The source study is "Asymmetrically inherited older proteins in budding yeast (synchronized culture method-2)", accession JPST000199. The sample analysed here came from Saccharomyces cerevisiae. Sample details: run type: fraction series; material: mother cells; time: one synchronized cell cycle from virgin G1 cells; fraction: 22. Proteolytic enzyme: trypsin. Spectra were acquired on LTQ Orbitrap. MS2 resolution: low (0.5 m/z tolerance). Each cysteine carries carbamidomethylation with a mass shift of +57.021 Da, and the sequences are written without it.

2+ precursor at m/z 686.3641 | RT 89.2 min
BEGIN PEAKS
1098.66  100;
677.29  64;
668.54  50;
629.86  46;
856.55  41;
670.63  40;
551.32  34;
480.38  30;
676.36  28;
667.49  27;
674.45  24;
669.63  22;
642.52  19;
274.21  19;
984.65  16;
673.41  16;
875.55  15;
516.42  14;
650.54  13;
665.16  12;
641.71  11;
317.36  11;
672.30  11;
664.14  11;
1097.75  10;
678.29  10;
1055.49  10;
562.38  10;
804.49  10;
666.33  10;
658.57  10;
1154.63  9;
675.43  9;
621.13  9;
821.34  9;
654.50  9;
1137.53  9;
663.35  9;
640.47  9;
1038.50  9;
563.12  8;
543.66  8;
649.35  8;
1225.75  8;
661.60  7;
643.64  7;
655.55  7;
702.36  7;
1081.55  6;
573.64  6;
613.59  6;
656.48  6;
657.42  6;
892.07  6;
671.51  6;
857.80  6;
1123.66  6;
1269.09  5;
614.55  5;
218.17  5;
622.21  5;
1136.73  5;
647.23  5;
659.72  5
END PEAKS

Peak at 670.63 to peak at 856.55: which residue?
A residue mass of 186.08, that of tryptophan (W), matches the observed gap of 185.92.

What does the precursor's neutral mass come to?
1370.714 Da, where the mass equals 2 times (m/z − 1.00728).

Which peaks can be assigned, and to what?
* 670.63 = y6
* 856.55 = y7
* 984.65 = y8
* 1098.66 = y9
* 629.86 = y10(2+)
* 274.21 = b2
* 516.42 = b4
* 702.36 = b5
* 677.29 = prec-H2O(2+)
* 671.51 = y6+i

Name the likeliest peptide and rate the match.
ICNQWLAYVAK[Label:13C(6)] (99%)

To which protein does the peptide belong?
Pescadillo homolog (NOP7, P53261), residues 162 to 172.

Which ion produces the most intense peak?
mz=1098.66; ion=y9; description=the last 9 residues (NQWLAYVAK), charge 1+

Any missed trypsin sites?
No site was missed.